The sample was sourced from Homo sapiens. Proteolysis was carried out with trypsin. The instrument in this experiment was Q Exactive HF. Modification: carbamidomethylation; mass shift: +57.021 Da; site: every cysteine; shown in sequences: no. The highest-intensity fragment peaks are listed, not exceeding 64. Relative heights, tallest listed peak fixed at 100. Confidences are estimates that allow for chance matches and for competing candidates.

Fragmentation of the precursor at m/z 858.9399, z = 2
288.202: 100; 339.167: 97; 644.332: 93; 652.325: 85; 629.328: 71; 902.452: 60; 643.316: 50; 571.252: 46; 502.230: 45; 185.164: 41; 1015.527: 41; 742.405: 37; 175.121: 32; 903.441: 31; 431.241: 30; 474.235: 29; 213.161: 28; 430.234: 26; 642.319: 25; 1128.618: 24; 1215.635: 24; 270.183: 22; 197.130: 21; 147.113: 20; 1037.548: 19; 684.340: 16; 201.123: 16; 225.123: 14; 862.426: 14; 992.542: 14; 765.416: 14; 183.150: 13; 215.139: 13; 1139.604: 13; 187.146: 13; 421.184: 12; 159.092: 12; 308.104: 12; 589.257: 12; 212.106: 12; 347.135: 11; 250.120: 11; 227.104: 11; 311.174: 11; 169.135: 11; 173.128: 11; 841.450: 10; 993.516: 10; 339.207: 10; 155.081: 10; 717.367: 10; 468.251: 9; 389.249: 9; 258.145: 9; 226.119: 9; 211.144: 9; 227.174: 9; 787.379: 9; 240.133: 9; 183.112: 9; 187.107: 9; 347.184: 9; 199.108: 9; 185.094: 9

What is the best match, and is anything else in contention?
[Gln->pyro-Glu]-QLNYSLLCLPEDIR
Match confidence: firm

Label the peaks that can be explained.
ion	m/z
internal SL-CO	173.13
y1	175.12
internal SL-H2O	183.11
internal LP-CO	183.15
a2	197.13
internal PE-CO	199.11
internal SL	201.12
internal LP	211.14
b2	225.12
internal PE	227.10
internal LL	227.17
y2	288.20
a3	311.17
b3	339.17
a4	474.24
b4	502.23
b5-H2O	571.25
b5	589.26
y5	629.33
b6-H2O	684.34
y6	742.41
y7	902.45
y8	1015.53
y9	1128.62
y10	1215.64

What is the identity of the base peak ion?
Assignment for m/z 288.202: y2, i.e. the last 2 residues (IR), charge 1+.

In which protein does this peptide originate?
Polyunsaturated fatty acid lipoxygenase ALOX15B (ALOX15B, O15296), residues 448 to 461.